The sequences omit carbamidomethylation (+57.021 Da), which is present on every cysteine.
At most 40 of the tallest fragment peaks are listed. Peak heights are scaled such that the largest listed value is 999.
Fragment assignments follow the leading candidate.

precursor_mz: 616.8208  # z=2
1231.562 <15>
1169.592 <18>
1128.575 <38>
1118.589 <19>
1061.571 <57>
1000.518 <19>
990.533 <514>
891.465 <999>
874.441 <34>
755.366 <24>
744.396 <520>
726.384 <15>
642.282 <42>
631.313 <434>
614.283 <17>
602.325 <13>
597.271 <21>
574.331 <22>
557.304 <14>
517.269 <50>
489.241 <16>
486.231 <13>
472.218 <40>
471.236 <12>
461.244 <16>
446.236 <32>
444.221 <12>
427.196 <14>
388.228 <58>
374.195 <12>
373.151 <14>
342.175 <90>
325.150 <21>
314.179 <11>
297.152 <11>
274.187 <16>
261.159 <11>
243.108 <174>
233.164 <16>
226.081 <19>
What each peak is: [(274.187, "y2+ +VR"), (388.228, "y3+ +N"), (517.269, "y4+ +E"), (631.313, "y5+ +N"), (744.396, "y6+ +I"), (891.465, "y7+ +F"), (446.236, "y7++"), (990.533, "y8+ +V"), (1061.571, "y9+ +A"), (1118.589, "y10+ +G"), (243.108, "b3+ +NGA"), (342.175, "b4+ +V"), (489.241, "b5+ +F"), (602.325, "b6+ +I"), (614.283, "y5-NH3+"), (726.384, "y6-H2O+"), (874.441, "y7-NH3+"), (226.081, "b3-NH3+"), (325.150, "b4-NH3+"), (471.236, "b5-H2O+"), (472.218, "b5-NH3+"), (314.179, "a4+"), (574.331, "a6+"), (233.164, "int(FI-CO)"), (261.159, "int(FI)")]
Sequence: NGAVFINENVR, probability 0.99
Calculated mass: 1231.6309 Da
Precursor mass error: -3.2 ppm
Share of listed intensity explained: 92%
Bond coverage: 9 of 10
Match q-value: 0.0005
Neutral mass: 1231.627 Da
Stretches of unproven order: V10-R11

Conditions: Sample source (organism): Rattus norvegicus. Recorded for this sample: material: mesenteric artery; extract: anti-acetylated tubulin immunoprecipitation, trypsin and Glu-C digest. The proteins underwent trypsin digestion. Run on timsTOF Pro. These are deconvoluted peaks, so an ion of higher charge, the precursor included, can appear at its 1+ m/z.